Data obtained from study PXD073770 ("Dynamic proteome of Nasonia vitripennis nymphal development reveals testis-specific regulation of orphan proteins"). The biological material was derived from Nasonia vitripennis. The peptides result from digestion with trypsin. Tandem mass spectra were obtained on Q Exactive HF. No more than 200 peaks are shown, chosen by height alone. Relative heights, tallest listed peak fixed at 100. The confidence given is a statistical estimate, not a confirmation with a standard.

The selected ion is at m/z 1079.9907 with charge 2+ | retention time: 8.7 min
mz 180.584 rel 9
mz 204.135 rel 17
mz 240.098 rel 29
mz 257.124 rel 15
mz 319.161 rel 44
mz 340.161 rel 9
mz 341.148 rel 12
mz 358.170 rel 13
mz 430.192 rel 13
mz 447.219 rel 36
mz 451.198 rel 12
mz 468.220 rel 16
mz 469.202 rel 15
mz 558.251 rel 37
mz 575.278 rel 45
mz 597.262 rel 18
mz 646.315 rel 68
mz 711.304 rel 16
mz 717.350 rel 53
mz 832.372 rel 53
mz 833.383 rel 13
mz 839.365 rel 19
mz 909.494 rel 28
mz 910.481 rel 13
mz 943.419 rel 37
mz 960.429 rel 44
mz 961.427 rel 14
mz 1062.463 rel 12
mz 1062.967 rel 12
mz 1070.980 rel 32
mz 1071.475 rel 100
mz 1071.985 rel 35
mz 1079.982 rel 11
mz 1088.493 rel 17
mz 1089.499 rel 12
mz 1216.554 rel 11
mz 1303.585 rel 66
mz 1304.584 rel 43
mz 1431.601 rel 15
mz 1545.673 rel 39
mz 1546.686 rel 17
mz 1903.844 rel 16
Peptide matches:
- QQTQQNQSQQQDAAQQDGK, probability 0.99
Formula: C83H135N31O37
Precursor error: +1.5 ppm
Cleavages seen: 14 of 18
Assignments: b(9) (1071.475), y(6) (646.315), y(12) (1303.585), y(8) (832.372), y(7) (717.350), y(5) (575.278), y(9) (960.429), y(3) (319.161), y(12) M+1 (1304.584), y(14) (1545.673), y(5)-NH3 (558.251), b(8) (943.419), y(4) (447.219), precursor-H2O^2+ (1070.980), b(2)-NH3 (240.098), b(7)-NH3 (839.365), b(5)-NH3 (597.262), y(2) (204.135), y(10) (1088.493), y(14) M+1 (1546.686), b(6)-NH3 (711.304), b(4)-H2O (468.220), b(2) (257.124), b(4)-NH3 (469.202), y(9) M+1 (961.427), b(3) (358.170), y(4)-NH3 (430.192), y(10) M+1 (1089.499), b(3)-NH3 (341.148), y(11) (1216.554), precursor^2+ (1079.982), b(3)-H2O (340.161)